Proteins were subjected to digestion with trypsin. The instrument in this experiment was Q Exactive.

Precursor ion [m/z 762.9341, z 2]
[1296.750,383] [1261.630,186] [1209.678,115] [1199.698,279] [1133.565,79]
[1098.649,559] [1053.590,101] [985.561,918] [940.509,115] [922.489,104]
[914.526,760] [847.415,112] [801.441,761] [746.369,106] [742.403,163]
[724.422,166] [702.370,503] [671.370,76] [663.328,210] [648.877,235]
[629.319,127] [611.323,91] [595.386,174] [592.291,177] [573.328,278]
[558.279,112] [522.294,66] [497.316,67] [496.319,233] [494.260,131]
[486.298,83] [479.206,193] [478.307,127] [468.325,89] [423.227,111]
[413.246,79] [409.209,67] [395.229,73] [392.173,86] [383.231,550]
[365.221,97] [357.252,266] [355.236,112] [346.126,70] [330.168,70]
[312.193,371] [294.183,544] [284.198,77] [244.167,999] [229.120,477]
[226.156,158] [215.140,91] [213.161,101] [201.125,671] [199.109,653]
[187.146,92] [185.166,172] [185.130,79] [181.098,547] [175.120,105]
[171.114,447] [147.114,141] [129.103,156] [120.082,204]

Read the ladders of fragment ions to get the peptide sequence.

The neutral mass is 1523.854 Da for the 2+ precursor at m/z 762.9341.

y-ion ladder, read starting at the C-terminus, from H2O plus a proton (19.018):
y1 147.114: +128.096 = K
y2 244.167: +97.053 = P
y3 357.252: +113.085 = L/I
y4 486.298: +129.046 = E
y5 573.328: +87.030 = S
y6 702.370: +129.042 = E
y7 801.441: +99.071 = V
y8 914.526: +113.085 = L/I
y9 985.561: +71.035 = A
y10 1098.649: +113.088 = L/I
y11 1199.698: +101.049 = T
y12 1296.750: +97.052 = P
Final y -> MH+: 228.11 = a gap that may be D + L/I, or E + V, or M + P (this step gives no order)

b ions: N-terminus first, starting mass one proton (1.007):
b2 229.120: +228.113 = a gap that may be D + L/I, or E + V, or M + P (this step gives no order)
b(n) 724.422: +495.302 = a gap of unknown composition

These singly charged ions give only part of the sequence: <228.113>PTLALVESELPK. L = Leu or Ile.

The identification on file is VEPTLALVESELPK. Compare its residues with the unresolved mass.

228.113: VE, 228.111 by calculation
Total: 1523.845 Da calculated, 1523.854 Da from the precursor.

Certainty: 99%
Identified fragments: 129.10 (y1-H2O), 147.11 (y1), 171.11 (internal-PT-CO), 181.10 (internal-PT-H2O), 185.13 (internal-LA), 185.17 (internal-LV-CO), 187.15 (internal-TL-CO), 199.11 (internal-PT), 201.13 (a2), 213.16 (internal-LV), 215.14 (internal-TL), 226.16 (y2-H2O), 229.12 (b2), 244.17 (y2), 284.20 (internal-ALV), 294.18 (internal-PTL-H2O), 312.19 (internal-PTL), 330.17 (internal-SEL), 346.13 (internal-ESE), 357.25 (y3), 383.23 (internal-PTLA), 409.21 (b4-H2O), 486.30 (y4), 496.32 (internal-PTLAL), 522.29 (b5-H2O), 573.33 (y5), 595.39 (internal-PTLALV), 648.88 (y12²⁺), 702.37 (y6), 724.42 (b7), 801.44 (y7), 914.53 (y8), 985.56 (y9), 1098.65 (y10), 1199.70 (y11), 1296.75 (y12)